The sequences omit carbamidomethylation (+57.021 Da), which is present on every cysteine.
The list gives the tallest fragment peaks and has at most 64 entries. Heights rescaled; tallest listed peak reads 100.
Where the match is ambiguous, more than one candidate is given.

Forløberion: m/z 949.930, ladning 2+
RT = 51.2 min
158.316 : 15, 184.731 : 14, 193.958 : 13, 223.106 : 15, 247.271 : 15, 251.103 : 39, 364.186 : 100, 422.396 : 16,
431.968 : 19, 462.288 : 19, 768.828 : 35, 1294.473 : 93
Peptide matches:
* SYLLKNEECEAEEER - 0.60
Neutral mass: 1897.845 Da
Fragment assignments:
- b_3, 364.19
- y_10, 1294.47
- b_2, 251.10
- a_2, 223.11

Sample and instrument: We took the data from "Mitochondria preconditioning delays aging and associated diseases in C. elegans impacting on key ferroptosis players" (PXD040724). Sample source (organism): Caenorhabditis elegans. The sample: material: whole worms; extract: tryptic digest of worm lysate. enzyme=trypsin. Instrument = Q Exactive.